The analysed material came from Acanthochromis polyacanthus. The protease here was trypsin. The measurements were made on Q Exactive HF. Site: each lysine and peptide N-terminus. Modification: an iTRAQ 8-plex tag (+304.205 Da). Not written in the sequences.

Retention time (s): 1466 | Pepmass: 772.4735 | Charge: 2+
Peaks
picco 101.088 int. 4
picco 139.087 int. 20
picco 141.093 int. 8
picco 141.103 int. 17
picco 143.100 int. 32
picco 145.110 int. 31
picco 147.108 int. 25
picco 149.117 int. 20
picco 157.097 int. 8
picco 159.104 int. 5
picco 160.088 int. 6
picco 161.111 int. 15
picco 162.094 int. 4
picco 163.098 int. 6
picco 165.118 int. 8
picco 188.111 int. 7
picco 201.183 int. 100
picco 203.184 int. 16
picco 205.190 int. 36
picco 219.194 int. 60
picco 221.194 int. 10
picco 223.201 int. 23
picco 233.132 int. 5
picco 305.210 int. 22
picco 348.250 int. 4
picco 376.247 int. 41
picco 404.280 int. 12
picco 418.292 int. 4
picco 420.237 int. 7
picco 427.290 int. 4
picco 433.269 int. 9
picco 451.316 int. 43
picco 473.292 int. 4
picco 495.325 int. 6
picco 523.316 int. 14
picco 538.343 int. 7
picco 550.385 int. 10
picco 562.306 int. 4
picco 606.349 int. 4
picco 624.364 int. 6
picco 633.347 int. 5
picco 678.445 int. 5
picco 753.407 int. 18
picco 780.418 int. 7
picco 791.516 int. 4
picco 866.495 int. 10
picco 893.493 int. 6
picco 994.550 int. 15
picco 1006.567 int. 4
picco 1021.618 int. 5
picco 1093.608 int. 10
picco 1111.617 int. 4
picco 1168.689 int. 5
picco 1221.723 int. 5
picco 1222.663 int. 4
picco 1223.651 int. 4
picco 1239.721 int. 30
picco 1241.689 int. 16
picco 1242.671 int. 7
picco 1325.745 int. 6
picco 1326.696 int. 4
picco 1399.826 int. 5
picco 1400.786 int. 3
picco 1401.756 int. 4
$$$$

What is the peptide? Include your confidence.
AFTELQVK
Reliability: 0.90

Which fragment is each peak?
305.21 is intact tag, 348.25 is a(1)+, 376.25 is b(1)+, 451.32 is y(1)+, 495.33 is a(2)+, 523.32 is b(2)+, 550.39 is y(2)+, 606.35 is b(3)-H2O+, 624.36 is b(3)+, 678.45 is y(3)+, 753.41 is b(4)+, 866.50 is b(5)+, 994.55 is b(6)+, 1021.62 is y(6)+, 1093.61 is b(7)+, 1168.69 is y(7)+